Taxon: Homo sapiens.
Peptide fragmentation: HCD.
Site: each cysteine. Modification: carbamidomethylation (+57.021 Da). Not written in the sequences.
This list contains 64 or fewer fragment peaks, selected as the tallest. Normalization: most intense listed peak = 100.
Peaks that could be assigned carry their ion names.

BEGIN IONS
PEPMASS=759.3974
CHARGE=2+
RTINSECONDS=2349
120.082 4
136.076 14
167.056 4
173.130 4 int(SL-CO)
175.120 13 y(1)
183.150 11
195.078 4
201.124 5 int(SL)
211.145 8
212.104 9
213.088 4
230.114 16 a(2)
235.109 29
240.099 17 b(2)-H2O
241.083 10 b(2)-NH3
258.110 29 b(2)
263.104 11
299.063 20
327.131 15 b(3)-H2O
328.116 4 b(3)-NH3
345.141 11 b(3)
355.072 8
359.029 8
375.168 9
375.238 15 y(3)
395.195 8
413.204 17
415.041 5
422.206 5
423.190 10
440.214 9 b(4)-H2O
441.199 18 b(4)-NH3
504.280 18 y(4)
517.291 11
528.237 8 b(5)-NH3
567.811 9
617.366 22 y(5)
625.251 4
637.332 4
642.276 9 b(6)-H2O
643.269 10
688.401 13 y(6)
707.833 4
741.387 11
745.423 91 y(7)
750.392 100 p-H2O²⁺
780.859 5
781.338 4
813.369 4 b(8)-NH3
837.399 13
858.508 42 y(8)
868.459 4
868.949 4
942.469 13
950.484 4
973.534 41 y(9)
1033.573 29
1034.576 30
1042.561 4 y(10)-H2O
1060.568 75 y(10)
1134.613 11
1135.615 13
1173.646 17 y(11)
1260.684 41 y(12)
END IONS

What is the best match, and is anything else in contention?
QESLSDLGAIESLR - very high

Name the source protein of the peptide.
Syndetin (VPS50, Q96JG6), residues 17 to 30.

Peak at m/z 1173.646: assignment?
The peak at m/z 1173.646 comes from y(11), that is, the last 11 residues (LSDLGAIESLR), charge 1+.